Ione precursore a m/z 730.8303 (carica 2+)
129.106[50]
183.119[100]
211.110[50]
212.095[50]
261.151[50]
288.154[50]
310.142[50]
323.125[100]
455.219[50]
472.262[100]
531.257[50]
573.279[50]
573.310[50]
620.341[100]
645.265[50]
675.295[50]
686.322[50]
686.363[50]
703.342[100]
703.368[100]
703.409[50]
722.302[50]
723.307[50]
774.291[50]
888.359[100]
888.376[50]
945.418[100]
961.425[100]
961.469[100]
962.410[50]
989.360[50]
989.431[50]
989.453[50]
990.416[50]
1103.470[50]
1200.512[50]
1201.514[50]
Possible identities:
1. RMNENENTPNNK [secure, 99%]
PTMs: none; Monoisotopic mass: 1459.6474 Da; Precursor mass error: -0.9 ppm; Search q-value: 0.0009; Neutral mass: 1459.646 Da
Identified fragments:
129.106[50] y1-H2O
183.119[100] n/a
211.110[50] n/a
212.095[50] n/a
261.151[50] y2
288.154[50] b2
310.142[50] n/a
323.125[100] n/a
455.219[50] y4-NH3
472.262[100] y4
531.257[50] n/a
573.279[50] n/a
573.310[50] y5
620.341[100] n/a
645.265[50] b5
675.295[50] n/a
686.322[50] n/a
686.363[50] n/a
703.342[100] n/a
703.368[100] n/a
703.409[50] n/a
722.302[50] precursor-NH3++
723.307[50] n/a
774.291[50] b6
888.359[100] b7
888.376[50] n/a
945.418[100] n/a
961.425[100] a8
961.469[100] n/a
962.410[50] n/a
989.360[50] n/a
989.431[50] b8
989.453[50] n/a
990.416[50] n/a
1103.470[50] n/a
1200.512[50] b10
1201.514[50] b10 M+1

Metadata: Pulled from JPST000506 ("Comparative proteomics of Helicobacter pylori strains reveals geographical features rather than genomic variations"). For digestion, trypsin was used.